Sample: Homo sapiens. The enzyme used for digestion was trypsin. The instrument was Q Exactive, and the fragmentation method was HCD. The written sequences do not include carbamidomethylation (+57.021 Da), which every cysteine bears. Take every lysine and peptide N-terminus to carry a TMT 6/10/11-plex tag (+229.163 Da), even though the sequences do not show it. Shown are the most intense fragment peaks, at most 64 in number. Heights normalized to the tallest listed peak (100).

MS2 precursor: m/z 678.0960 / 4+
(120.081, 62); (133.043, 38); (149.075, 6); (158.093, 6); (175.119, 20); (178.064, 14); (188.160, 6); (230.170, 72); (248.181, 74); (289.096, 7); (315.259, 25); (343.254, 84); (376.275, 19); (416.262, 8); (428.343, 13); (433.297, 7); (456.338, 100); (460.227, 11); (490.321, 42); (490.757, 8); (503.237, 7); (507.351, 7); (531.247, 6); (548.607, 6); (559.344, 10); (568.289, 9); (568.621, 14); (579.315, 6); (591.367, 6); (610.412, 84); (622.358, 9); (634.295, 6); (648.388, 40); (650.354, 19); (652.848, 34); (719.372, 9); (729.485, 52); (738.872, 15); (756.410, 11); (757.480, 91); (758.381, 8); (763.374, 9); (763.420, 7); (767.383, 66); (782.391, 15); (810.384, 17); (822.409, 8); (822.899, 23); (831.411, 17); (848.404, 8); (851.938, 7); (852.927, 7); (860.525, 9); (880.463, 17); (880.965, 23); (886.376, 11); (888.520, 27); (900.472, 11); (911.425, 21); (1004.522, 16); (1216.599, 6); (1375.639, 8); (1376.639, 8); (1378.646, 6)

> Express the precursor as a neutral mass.
2708.355 Da, calculated as (m/z − 1.00728) × 4.

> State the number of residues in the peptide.
21 residues long.

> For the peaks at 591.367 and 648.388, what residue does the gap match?
The peaks are 57.021 apart, matching glycine (G) with residue mass 57.021.

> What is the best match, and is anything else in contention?
IIPGFMCQGGDFTRHN(+0.98)GTGGK, probability 0.99

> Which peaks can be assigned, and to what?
[(456.338, "b2+"), (757.480, "b5+"), (343.254, "b1+"), (610.412, "b4+"), (230.170, "cleaved tag"), (767.383, "y13++"), (120.081, "imm. F"), (729.485, "a5+"), (490.321, "y3+"), (648.388, "y5+"), (133.043, "imm. C(cam)"), (652.848, "y10++"), (888.520, "b6+"), (315.259, "a1+"), (822.899, "y14-NH3++"), (911.425, "y15++"), (376.275, "y1+"), (831.411, "y14++"), (738.872, "y12++"), (428.343, "a2+"), (900.472, "y7+"), (860.525, "a6+"), (758.381, "y13-H2O++"), (822.409, "y14-H2O++"), (289.096, "internal CQ"), (433.297, "y2+"), (763.420, "y6+"), (1216.599, "b9-NH3+"), (579.315, "y9++"), (591.367, "y4+")]

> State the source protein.
Peptidyl-prolyl cis-trans isomerase A (PPIA, P62937), residues 56 to 76.

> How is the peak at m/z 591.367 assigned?
For m/z 591.367, the assignment is y4+: the last 4 residues (TGGK), charge 1+.